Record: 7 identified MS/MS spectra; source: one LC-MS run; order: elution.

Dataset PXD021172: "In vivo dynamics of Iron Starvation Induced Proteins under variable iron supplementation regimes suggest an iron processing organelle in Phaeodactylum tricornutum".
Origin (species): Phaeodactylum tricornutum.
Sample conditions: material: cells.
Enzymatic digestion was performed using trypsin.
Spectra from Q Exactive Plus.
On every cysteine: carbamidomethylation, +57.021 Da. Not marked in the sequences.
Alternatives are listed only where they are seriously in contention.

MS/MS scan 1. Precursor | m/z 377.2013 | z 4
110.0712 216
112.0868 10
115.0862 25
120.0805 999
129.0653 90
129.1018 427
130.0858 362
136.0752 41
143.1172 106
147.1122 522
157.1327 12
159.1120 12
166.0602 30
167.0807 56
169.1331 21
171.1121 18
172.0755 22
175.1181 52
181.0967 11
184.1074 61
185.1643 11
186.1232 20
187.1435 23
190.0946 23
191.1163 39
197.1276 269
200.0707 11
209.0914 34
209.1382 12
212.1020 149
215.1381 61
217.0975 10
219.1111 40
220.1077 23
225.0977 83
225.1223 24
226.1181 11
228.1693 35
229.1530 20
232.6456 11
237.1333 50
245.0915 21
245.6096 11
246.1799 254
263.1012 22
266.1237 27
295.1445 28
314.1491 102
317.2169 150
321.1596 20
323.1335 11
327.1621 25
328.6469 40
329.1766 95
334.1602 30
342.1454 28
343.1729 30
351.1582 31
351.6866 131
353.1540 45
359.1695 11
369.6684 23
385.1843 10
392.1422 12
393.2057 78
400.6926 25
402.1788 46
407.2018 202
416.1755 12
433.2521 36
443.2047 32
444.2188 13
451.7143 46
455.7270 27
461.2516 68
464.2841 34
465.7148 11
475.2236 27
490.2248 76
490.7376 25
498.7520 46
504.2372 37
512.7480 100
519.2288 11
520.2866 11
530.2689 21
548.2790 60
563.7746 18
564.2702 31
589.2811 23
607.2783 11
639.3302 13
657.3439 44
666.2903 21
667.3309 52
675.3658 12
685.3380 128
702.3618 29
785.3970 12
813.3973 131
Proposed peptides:
1. EIVHSHQPNFAVK: 0.90
Ion assignments: 110.0712: imm. H, 120.0805: imm. F, 129.1018: y(1)-H2O, 130.0858: y(1)-NH3, 143.1172: int AV-CO, 147.1122: y(1), 159.1120: y(3)^2, 171.1121: int AV, 184.1074: int PN-CO, 191.1163: int FA-CO, 209.1382: int VH-CO, 212.1020: int PN, 215.1381: a(2), 219.1111: int FA, 225.0977: int HS, 225.1223: b(2)-H2O, 226.1181: int QP, 228.1693: y(2)-H2O, 229.1530: y(2)-NH3, 232.6456: y(4)^2, 237.1333: int VH, 246.1799: y(2), 266.1237: int HQ, 317.2169: y(3), 343.1729: b(6)-H2O^2, 353.1540: int SHQ, 359.1695: int PNF, 407.2018: b(7)-H2O^2, 455.7270: b(8)-H2O^2, 461.2516: b(4)-H2O, 464.2841: y(4), 512.7480: b(9)-H2O^2, 548.2790: b(5)-H2O, 685.3380: b(6)-H2O, 813.3973: b(7)-H2O

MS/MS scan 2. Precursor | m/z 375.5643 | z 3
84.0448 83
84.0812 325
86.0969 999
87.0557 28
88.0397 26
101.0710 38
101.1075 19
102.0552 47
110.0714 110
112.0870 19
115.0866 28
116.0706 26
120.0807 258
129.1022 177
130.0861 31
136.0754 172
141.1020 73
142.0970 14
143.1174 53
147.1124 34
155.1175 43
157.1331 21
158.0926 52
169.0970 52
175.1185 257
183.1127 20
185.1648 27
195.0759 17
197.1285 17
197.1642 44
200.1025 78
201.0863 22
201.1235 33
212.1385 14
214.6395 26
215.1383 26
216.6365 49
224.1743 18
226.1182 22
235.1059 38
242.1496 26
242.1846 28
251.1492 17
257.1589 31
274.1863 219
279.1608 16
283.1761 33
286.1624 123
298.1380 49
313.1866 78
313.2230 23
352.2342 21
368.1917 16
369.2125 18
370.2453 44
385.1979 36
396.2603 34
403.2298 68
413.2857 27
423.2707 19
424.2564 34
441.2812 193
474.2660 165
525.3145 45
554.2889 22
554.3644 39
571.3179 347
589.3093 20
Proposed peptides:
1. KLQALPAEVR: 0.99
Ion assignments: 84.0448: imm. E-H2O, 84.0812: imm. K-NH3, 86.0969: imm. L/I, 101.0710: imm. Q, 101.1075: a(1), 102.0552: imm. E, 112.0870: imm. R-NH3, 141.1020: int PA-CO, 158.0926: y(1)-NH3, 169.0970: int PA, 175.1185: y(1), 200.1025: int QA, 201.0863: int AE, 212.1385: b(4)-H2O^2, 224.1743: b(2)-H2O, 242.1496: int LQ, 242.1846: b(2), 257.1589: y(2)-NH3, 274.1863: y(2), 286.1624: y(5)^2, 298.1380: int PAE, 313.1866: int LQA, 352.2342: b(3)-H2O, 370.2453: b(3), 403.2298: y(3), 413.2857: a(4), 423.2707: b(4)-H2O, 424.2564: b(4)-NH3, 441.2812: b(4), 474.2660: y(4), 554.2889: y(5)-NH3, 554.3644: b(5), 571.3179: y(5)

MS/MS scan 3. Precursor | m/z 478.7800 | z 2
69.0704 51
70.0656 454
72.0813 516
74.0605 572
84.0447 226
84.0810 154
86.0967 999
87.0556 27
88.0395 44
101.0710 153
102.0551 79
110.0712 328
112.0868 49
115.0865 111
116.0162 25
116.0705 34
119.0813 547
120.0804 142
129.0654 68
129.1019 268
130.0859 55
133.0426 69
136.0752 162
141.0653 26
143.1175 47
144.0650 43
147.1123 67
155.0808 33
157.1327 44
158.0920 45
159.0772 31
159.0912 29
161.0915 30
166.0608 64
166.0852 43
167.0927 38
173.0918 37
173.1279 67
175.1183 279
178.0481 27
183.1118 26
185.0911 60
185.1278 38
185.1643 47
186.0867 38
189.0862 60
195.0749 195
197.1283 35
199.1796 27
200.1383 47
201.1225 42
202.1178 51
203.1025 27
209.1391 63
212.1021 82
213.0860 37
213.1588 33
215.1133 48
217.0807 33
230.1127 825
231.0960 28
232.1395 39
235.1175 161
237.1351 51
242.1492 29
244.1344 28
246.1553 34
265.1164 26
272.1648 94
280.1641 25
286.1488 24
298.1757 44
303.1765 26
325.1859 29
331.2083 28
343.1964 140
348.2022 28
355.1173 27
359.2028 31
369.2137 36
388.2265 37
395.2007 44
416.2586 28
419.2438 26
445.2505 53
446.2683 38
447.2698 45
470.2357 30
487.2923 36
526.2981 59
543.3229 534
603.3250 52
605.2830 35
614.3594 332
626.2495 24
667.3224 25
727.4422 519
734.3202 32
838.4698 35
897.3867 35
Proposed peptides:
1. TQLAPSIAR: 0.99
Ion assignments: 70.0656: imm. P, 74.0605: a(1), 84.0447: imm. Q-NH3, 86.0967: imm. L/I, 101.0710: imm. Q, 112.0868: imm. R-NH3, 157.1327: int LA-CO, 158.0920: y(1)-NH3, 173.1279: int SI-CO, 175.1183: y(1), 183.1118: int SI-H2O, 185.0911: int PS, 185.1278: int LA, 201.1225: int SI, 202.1178: a(2), 212.1021: b(2)-H2O, 213.0860: b(2)-NH3, 230.1127: b(2), 242.1492: int QL, 246.1553: y(2), 272.1648: y(5)^2, 280.1641: int PSI-H2O, 298.1757: int PSI, 325.1859: b(3)-H2O, 343.1964: b(3), 369.2137: int LAPS, 446.2683: y(4), 526.2981: y(5)-NH3, 543.3229: y(5), 614.3594: y(6), 727.4422: y(7), 838.4698: y(8)-NH3

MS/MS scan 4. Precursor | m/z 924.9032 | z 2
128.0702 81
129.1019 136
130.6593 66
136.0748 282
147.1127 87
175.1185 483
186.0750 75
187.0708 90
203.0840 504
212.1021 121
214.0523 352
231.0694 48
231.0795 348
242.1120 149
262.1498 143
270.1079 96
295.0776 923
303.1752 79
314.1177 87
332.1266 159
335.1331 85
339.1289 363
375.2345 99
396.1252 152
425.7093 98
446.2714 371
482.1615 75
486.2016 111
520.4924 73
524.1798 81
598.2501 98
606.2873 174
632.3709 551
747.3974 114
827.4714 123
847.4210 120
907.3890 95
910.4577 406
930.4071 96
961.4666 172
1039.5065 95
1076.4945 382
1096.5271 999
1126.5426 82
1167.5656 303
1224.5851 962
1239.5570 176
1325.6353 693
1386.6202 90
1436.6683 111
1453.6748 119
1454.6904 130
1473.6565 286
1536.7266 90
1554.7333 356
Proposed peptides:
1. M[+15.9949]M[+15.9949]TQTGAGEYDSVALSR: 0.90
Ion assignments: 136.0748: imm. Y, 175.1185: y(1), 187.0708: int GE, 231.0795: b(2)-CH4SO, 262.1498: y(2), 295.0776: b(2), 332.1266: b(3)-CH4SO, 375.2345: y(3), 396.1252: b(3), 446.2714: y(4), 524.1798: b(4), 632.3709: y(6), 747.3974: y(7), 910.4577: y(8), 1039.5065: y(9), 1096.5271: y(10), 1167.5656: y(11), 1224.5851: y(12), 1325.6353: y(13), 1436.6683: y(14)-NH3, 1453.6748: y(14), 1454.6904: y(14) 13C, 1536.7266: y(15)-H2O, 1554.7333: y(15)

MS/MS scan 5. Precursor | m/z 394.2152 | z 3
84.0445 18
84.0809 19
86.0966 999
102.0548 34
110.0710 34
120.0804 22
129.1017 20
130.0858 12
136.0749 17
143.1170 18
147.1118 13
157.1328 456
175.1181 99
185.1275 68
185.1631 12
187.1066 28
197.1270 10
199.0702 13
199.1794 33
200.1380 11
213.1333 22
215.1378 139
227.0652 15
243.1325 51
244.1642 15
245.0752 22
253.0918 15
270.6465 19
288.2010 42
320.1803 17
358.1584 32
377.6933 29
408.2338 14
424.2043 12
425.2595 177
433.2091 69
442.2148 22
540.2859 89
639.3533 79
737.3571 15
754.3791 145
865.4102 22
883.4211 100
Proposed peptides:
1. AIIEDVDHLR: 0.99
Ion assignments: 84.0445: imm. E-H2O, 86.0966: imm. L/I, 102.0548: imm. E, 110.0710: imm. H, 157.1328: a(2), 175.1181: y(1), 185.1275: b(2), 213.1333: y(3)^2, 215.1378: int IE-CO, 227.0652: int ED-H2O, 243.1325: int IE, 245.0752: int ED, 253.0918: int DH, 270.6465: y(4)^2, 288.2010: y(2), 320.1803: y(5)^2, 358.1584: int IED, 377.6933: y(6)^2, 408.2338: y(3)-NH3, 425.2595: y(3), 433.2091: y(7)-H2O^2, 442.2148: y(7)^2, 540.2859: y(4), 639.3533: y(5), 737.3571: y(6)-NH3, 754.3791: y(6), 865.4102: y(7)-H2O, 883.4211: y(7)

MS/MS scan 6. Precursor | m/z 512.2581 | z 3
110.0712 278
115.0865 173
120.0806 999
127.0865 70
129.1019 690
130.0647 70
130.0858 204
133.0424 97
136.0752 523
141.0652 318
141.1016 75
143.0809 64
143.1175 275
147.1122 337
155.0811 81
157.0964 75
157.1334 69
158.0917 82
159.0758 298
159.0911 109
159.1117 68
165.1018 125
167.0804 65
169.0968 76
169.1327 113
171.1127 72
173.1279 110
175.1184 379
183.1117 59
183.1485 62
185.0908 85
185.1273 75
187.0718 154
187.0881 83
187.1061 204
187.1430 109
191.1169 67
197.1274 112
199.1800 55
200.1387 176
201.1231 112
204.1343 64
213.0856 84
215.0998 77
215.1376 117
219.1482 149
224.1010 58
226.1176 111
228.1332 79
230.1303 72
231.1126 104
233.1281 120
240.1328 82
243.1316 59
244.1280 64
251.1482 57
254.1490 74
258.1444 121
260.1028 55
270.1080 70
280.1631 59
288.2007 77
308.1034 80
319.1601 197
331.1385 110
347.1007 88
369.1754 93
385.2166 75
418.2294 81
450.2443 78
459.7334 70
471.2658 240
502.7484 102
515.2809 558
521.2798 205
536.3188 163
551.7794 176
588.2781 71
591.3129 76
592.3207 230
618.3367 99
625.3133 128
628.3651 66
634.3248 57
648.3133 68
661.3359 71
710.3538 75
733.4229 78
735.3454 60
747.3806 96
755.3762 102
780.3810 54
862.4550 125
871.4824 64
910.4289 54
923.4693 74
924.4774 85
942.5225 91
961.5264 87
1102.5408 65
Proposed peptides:
1. ADVFCADKIPVGDK: 0.99
Ion assignments: 120.0806: imm. F, 129.1019: y(1)-H2O, 130.0858: y(1)-NH3, 133.0424: imm. C(cam), 147.1122: y(1), 159.0758: a(2), 187.0718: b(2), 244.1280: y(2)-H2O, 254.1490: int PVG, 258.1444: y(5)^2, 319.1601: y(3), 347.1007: int CAD, 369.1754: int PVGD, 418.2294: y(4), 515.2809: y(5), 551.7794: y(10)^2, 625.3133: y(11)^2, 628.3651: y(6), 871.4824: y(8), 942.5225: y(9)

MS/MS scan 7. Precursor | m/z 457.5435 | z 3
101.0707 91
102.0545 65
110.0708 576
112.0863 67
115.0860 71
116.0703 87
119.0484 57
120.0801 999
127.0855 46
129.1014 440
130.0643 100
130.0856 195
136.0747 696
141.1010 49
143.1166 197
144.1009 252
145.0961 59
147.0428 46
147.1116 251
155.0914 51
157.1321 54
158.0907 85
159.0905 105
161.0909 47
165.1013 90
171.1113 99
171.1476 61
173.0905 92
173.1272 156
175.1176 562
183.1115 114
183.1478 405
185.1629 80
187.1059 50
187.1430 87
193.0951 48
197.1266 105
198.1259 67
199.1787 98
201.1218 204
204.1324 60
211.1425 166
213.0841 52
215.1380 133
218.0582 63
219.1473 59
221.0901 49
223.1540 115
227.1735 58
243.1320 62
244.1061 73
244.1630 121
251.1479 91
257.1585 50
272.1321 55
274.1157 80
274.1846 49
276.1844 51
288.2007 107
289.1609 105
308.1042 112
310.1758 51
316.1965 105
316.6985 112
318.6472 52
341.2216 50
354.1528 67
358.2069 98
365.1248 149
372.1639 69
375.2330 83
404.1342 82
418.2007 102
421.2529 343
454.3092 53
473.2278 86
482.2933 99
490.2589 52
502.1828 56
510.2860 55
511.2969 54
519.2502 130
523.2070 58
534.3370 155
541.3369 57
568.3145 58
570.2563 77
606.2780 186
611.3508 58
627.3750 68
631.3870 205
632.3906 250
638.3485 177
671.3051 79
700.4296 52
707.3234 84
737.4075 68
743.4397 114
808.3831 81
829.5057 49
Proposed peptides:
1. FCGWITSTENR: 0.99
Ion assignments: 102.0545: imm. E, 112.0863: imm. R-NH3, 120.0801: imm. F, 158.0907: y(1)-NH3, 159.0905: imm. W, 175.1176: y(1), 272.1321: y(2)-NH3, 289.1609: y(2), 308.1042: b(2), 365.1248: b(3), 404.1342: int CGW, 418.2007: y(3), 519.2502: y(4), 606.2780: y(5), 707.3234: y(6)